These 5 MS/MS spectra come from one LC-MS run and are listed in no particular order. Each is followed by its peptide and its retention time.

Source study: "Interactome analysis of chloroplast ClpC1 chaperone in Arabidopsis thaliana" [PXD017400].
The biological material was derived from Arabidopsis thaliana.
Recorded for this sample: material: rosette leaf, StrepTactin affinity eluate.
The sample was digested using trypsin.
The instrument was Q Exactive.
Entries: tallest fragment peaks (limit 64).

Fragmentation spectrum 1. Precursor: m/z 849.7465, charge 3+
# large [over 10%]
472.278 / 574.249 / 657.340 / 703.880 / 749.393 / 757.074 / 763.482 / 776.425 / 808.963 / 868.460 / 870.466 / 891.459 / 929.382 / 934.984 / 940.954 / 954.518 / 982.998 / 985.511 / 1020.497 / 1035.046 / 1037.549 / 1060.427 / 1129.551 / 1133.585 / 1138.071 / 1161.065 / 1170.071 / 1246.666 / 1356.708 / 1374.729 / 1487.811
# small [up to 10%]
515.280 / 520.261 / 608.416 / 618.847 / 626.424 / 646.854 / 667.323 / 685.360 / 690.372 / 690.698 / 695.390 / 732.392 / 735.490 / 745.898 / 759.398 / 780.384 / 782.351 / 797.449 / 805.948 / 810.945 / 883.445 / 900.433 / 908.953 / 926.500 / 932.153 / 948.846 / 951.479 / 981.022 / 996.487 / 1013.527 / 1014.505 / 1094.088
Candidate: AHPDVFN(+0.98)M(+15.99)MLQILEDGRLTDSK (highly likely, 95%) / AHPDVFN(+0.98)MM(+15.99)LQILEDGRLTDSK (less likely, 5%)
The site of the modification is ambiguous.
Assigned peaks under the best match:
520.26,b5
574.25,internal PDVFN(+0.98)
667.32,b6
759.40,y7-NH3
776.43,y7
780.38,y20 3+
782.35,b7
883.45,y15 2+
891.46,y8
929.38,b8
940.95,y16 2+
1014.51,y17 2+
1020.50,y9
1060.43,b9
1133.59,y10
1138.07,y20-CH4SO 2+
1161.07,y20-H2O 2+
1170.07,y20 2+
1246.67,y11
1356.71,y12-H2O
1374.73,y12
1487.81,y13
RT: 39.0 min

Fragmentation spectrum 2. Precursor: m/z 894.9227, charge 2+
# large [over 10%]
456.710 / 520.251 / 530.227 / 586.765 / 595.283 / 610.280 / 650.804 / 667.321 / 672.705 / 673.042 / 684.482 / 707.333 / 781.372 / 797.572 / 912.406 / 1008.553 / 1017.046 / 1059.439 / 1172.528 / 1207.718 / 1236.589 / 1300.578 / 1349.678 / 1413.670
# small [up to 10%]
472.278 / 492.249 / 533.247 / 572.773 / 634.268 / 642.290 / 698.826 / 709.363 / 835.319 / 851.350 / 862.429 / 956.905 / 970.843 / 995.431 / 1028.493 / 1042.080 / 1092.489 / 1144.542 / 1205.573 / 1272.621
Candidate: AHPDVFNMM(+15.99)LQILED (almost certain, 98%)
Assigned peaks:
456.71,b8 2+
520.25,b5
530.23,b9 2+
586.77,b10 2+
642.29,b11-NH3 2+
650.80,b11 2+
667.32,b6
698.83,b12-NH3 2+
707.33,b12 2+
781.37,b7
912.41,b8
1059.44,b9
1172.53,b10
1236.59,b11-CH4SO
1300.58,b11
1349.68,b12-CH4SO
1413.67,b12
RT: 41.5 min

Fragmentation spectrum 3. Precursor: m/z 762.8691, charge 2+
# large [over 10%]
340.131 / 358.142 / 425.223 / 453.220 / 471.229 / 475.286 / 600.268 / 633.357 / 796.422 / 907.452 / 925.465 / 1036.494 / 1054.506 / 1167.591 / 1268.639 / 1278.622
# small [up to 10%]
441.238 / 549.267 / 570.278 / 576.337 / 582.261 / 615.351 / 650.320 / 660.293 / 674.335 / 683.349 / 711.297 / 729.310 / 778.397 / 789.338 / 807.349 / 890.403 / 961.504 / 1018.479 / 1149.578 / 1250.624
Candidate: (+27.99)-MPTLEEYGTNLTK (highly likely, 90%)
Assigned peaks:
340.13,b3-H2O
358.14,b3
441.24,internal PTLE
453.22,b4-H2O
471.23,b4
475.29,y4
570.28,internal PTLEE
576.34,y5
582.26,b5-H2O
600.27,b5
615.35,y6-H2O
633.36,y6
683.35,y12 2+
711.30,b6-H2O
729.31,b6
796.42,y7
907.45,y8-H2O
925.47,y8
1036.49,y9-H2O
1054.51,y9
1149.58,y10-H2O
1167.59,y10
1250.62,y11-H2O
1268.64,y11
RT: 40.1 min

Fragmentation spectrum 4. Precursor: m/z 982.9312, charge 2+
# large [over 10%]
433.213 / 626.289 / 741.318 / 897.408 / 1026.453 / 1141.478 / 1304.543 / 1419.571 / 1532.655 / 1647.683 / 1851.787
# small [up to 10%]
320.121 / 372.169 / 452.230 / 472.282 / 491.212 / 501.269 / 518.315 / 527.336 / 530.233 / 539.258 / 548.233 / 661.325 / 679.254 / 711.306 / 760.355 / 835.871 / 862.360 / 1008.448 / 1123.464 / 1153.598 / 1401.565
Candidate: IGFDLDYDEK(+27.99)DSSYNR (highly likely, 90%)
Assigned peaks:
433.21,b4
452.23,y3
491.21,internal FDLD
539.26,y4
626.29,y5
661.33,b6
741.32,y6
897.41,y7
1008.45,y8-H2O
1026.45,y8
1123.46,y9-H2O
1141.48,y9
1304.54,y10
1401.57,y11-H2O
1419.57,y11
1532.66,y12
1647.68,y13
1851.79,y15
RT: 34.6 min

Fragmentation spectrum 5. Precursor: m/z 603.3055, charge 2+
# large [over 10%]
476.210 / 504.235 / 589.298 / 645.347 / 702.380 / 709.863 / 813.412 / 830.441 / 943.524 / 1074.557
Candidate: MMLQILEDGR (almost certain, 99%)
Assigned peaks:
476.21,y4
504.24,b4
589.30,y5
702.38,y6
813.41,y7-NH3
830.44,y7
943.52,y8
1074.56,y9
RT: 34.4 min